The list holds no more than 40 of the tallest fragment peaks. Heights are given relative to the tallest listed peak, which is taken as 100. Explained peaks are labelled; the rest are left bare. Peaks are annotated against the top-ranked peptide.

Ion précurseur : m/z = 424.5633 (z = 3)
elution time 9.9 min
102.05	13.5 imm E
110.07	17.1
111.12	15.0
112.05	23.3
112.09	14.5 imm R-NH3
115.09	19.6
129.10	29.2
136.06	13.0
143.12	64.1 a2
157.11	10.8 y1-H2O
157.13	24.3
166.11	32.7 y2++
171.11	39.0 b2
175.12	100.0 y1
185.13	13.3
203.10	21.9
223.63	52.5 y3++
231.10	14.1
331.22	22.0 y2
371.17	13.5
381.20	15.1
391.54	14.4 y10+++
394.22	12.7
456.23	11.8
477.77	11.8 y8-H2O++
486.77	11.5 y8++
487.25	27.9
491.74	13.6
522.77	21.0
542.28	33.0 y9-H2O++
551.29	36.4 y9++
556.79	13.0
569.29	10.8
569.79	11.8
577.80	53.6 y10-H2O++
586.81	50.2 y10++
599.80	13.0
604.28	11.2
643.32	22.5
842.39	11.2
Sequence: VAEVARAEDRR (very likely, 90%)
Modified residues: none
Molecular formula: C51H90N20O18
Monoisotopic mass: 1270.6742 Da
Error: -4.8 ppm
Explained intensity: 58%
Backbone bonds with an ion: 6 of 10
Organism: Caulobacter vibrioides
Measured neutral mass: 1270.668 Da

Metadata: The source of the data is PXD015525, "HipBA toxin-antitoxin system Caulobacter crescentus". This one is from Caulobacter vibrioides NA1000. Recorded for this sample: strain: NA1000; material: cells; genotype: wild type; time: exponential phase; medium: PYE; extract: SCX fraction, IMAC phosphopeptide enrichment. Peptides were produced with trypsin as the protease. Recorded with HCD fragmentation (instrument: Q Exactive).